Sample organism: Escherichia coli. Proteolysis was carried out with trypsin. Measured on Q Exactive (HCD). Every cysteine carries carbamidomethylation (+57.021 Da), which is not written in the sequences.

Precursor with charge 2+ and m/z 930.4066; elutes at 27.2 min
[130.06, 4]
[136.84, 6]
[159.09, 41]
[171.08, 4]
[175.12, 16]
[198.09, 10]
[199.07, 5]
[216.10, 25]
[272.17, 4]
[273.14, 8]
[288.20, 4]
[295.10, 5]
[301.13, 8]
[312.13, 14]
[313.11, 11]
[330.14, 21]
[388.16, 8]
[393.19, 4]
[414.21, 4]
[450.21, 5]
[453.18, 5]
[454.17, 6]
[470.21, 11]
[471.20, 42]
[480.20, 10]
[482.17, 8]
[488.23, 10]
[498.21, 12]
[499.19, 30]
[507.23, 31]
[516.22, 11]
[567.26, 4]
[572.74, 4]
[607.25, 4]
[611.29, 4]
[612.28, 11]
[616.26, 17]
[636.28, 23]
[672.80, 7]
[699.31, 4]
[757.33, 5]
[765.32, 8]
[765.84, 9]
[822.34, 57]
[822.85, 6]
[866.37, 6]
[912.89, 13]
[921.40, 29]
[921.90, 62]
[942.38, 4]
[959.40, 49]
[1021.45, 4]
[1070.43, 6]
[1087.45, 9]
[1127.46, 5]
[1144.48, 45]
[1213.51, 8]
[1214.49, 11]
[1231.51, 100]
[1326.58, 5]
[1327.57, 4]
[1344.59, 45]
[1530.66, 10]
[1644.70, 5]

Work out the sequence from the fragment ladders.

The precursor sits at m/z 930.4066 with charge 2+, so the neutral mass is 1858.799 Da.

Beginning at water plus a proton (19.018), read the y ions from the C-terminus:
y1 175.12: +156.10 = R
y3 393.19: +218.07 = a gap consistent with A + M(+15.99), or M + S
y4 450.21: +57.02 = G
y5 507.23: +57.02 = G
y6 636.28: +129.05 = E
y7 765.32: +129.04 = E
y8 822.34: +57.02 = G
y9 959.40: +137.06 = H
y10 1087.45: +128.05 = Q
y11 1144.48: +57.03 = G
y12 1231.51: +87.03 = S
y13 1344.59: +113.08 = L/I
y14 1530.66: +186.07 = W
y15 1644.70: +114.04 = N
From the last y ion to the intact peptide (MH+): 215.11 = a gap consistent with N + T, or Q + S

b series, N-terminal residue first, counted from a proton (1.007):
b2 216.10: +215.09 = a gap consistent with N + T, or Q + S
b3 330.14: +114.04 = N
b4 516.22: +186.08 = W

These singly charged ions give only part of the sequence: {215.09}NWLSGQHGEEGG{218.07}R. L stands for leucine or isoleucine, which have the same mass.

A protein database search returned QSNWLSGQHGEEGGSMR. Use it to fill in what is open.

Gap 215.09 -> QS (215.091)
Gap 218.07 -> SM (218.073)
Its calculated mass is 1858.802 Da, and the precursor gives 1858.799.

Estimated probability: 0.99
Assignments: 1231.51 (y12); 921.90 (prec-17^2); 822.34 (y8); 959.40 (y9); 1144.48 (y11); 1344.59 (y13); 471.20 (y9-18^2); 159.09 (Imm-W); 507.23 (y5); 499.19 (b4-17); 921.40 (prec-18^2); 216.10 (b2); 636.28 (y6); 330.14 (b3); 616.26 (y12^2); 175.12 (y1); 312.13 (b3-18); 498.21 (b4-18); 612.28 (b5-17); 516.22 (b4); 313.11 (b3-17); 1214.49 (y12-17); 488.23 (a4); 480.20 (y9^2); 198.09 (b2-18); 1530.66 (y14); 1087.45 (y10); 765.84 (y14^2); 273.14 (internal NW-28); 1213.51 (y12-18); 388.16 (internal SNW); 301.13 (internal NW); 765.32 (y7); 672.80 (y13^2); 866.37 (y16^2); 1070.43 (y10-17); 822.85 (y15^2); 199.07 (b2-17); 1127.46 (y11-17); 450.21 (y4); 1644.70 (y15); 757.33 (y14-17^2); 1326.58 (y13-18); 414.21 (internal NWL); 572.74 (y11^2); 942.38 (y9-17); 611.29 (b5-18); 1021.45 (b9-17); 699.31 (b6-17); 1327.57 (y13-17); 393.19 (y3); 607.25 (y12-18^2)